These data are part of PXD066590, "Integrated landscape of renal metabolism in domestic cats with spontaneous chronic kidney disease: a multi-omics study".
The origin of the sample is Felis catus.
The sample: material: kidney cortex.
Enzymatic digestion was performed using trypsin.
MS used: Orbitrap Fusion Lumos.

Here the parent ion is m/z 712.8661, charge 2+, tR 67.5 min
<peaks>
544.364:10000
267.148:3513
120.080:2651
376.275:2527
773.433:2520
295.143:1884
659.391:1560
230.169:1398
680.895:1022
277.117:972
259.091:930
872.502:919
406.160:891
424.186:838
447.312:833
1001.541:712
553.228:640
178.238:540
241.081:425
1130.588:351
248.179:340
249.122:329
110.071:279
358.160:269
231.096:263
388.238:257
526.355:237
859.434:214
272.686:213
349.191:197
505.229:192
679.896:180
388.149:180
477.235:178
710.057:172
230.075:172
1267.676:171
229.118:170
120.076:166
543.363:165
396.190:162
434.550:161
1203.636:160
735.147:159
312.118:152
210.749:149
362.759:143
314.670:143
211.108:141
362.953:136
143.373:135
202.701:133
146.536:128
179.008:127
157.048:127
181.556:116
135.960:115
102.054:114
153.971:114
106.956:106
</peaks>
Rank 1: FFEEVNDPAK(tmt) - very strong
Modified residues: a TMT 6/10/11-plex tag on K10 | Calculated mass: 1423.7186 Da | Bond coverage: 8 of 9 | Protein: Very long-chain specific acyl-CoA dehydrogenase, mitochondrial (ACADVL, A0ABI7XNW4) | Organism: Felis catus | Precursor neutral mass: 1423.718 Da
Matched peaks: 544.364 = y3, 267.148 = a2, 120.080 = F immonium, 376.275 = y1, 773.433 = y5, 295.143 = b2, 659.391 = y4, 230.169 = whole tag, 277.117 = internal-FE, 259.091 = internal-EE, 872.502 = y6, 406.160 = internal-FEE, 424.186 = b3, 447.312 = y2, 1001.541 = y7, 553.228 = b4, 241.081 = internal-EE-H2O, 1130.588 = y8, 249.122 = internal-FE-CO, 358.160 = internal-EEV, 231.096 = internal-EE-CO, 526.355 = y3-H2O, 505.229 = internal-FEEV, 388.149 = internal-FEE-H2O, 230.075 = internal-ND, 229.118 = internal-EV, 396.190 = a3, 211.108 = internal-EV-H2O, 102.054 = E immonium